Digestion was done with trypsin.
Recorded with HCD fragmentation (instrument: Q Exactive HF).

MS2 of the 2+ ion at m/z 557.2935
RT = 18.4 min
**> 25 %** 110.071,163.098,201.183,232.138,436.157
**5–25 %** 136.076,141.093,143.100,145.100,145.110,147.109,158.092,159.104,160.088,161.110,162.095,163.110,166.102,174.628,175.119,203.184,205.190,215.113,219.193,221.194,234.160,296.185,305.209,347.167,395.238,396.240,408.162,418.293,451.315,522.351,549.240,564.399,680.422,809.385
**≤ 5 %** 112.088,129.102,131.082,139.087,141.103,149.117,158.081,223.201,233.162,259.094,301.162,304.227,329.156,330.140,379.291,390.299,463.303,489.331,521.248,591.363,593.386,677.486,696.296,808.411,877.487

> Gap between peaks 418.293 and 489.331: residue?
The peaks are 71.038 apart, matching alanine (A) with residue mass 71.037.

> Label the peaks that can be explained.
y1+ (175.119), y2+ (232.138), y3+ (347.167), y6+ (696.296), b1+ (418.293), b2+ (489.331), y1-NH3+ (158.092), y2-NH3+ (215.113), y3-H2O+ (329.156), y3-NH3+ (330.140), a1+ (390.299), imm. R-NH3 (112.088), imm. Y (136.076), intact tag (305.209)

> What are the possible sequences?
(+304.21)-LAYDDGR
Reliability: fairly high

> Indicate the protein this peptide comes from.
Porin type major outer membrane protein (MAE_27990, B0JJH9), residues 269 to 275.

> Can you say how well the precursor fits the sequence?
The expected m/z is 557.2957, making the error -4.0 ppm.

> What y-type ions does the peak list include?
y1, y2, y3 and y6.